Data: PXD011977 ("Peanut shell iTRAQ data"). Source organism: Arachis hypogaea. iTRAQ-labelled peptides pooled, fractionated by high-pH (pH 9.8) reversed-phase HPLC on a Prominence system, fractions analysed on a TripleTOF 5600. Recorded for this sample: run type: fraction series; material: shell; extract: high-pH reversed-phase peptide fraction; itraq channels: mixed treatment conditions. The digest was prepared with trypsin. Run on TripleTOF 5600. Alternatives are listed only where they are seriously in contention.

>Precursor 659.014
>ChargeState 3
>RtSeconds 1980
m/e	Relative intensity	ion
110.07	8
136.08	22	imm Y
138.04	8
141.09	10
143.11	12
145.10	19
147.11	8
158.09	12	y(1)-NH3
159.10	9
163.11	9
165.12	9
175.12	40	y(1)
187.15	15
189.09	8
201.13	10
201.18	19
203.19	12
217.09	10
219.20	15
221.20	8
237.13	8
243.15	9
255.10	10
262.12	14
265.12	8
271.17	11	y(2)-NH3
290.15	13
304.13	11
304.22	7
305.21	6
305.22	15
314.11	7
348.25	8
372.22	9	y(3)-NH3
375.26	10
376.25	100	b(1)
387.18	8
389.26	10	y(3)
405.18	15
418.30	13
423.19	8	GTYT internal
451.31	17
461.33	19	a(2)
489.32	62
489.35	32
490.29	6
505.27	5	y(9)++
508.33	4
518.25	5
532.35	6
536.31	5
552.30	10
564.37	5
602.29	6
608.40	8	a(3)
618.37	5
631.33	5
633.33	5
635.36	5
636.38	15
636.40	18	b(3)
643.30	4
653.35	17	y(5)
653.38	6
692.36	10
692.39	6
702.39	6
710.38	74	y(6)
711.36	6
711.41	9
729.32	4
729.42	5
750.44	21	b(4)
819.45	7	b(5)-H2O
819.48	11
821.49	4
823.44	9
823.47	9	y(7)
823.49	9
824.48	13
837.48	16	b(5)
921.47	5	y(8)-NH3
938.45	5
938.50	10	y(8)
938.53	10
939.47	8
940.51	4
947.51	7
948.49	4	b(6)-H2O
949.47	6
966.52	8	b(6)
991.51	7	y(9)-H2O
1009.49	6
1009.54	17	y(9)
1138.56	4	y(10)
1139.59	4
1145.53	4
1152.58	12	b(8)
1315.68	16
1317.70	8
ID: (+304.21)-AIFNSEADIGTYTIR (0.99)
Modifications: an iTRAQ 8-plex tag on the N-terminus; Molecular formula: C81[13C]7H139N22[15N]O28; Explained intensity: 40%; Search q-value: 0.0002; Taxon: Arachis hypogaea; Measured neutral mass: 1974.020 Da; Residues whose order the peaks leave open: I2-F3, T11-Y12, T13-I14